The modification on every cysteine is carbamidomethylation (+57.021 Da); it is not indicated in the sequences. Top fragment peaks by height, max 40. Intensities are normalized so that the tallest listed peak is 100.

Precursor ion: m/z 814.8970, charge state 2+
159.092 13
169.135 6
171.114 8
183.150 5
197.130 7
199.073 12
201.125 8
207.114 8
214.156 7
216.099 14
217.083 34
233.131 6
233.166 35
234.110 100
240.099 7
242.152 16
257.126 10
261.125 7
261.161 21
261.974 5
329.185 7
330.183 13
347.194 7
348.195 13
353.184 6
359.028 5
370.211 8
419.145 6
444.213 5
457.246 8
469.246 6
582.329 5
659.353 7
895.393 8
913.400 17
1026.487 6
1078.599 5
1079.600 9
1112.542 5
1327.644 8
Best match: LFSFSESDLQQLSQ
Assignment confidence: 0.90
Calculated mass: 1627.7730 Da | Mass error: +4.0 ppm | Backbone bonds with an ion: 6 of 13 | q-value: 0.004 | Measured neutral mass: 1627.779 Da | Specificity: one end was not made by the enzyme
Labelled peaks:
- 234.110: y2
- 233.166: a2
- 217.083: y2-NH3
- 261.161: b2
- 913.400: b8
- 242.152: internal LQ
- 216.099: y2-H2O
- 330.183: b3-H2O
- 348.195: b3
- 257.126: internal QQ
- 201.125: internal LS
- 457.246: y4-H2O
- 895.393: b8-H2O
- 370.211: internal LQQ
- 214.156: internal LQ-CO
- 347.194: y3
- 329.185: y3-H2O
- 419.145: internal SESD
- 1026.487: b9
- 444.213: internal SDLQ

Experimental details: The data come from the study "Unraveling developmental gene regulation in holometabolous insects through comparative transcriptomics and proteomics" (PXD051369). The material is from Bombyx mori. Recorded for this sample: material: whole animal; time: egg, freshly laid (white); stage: egg. The sample was digested using trypsin. Fragmentation: HCD; instrument: Orbitrap Exploris 480.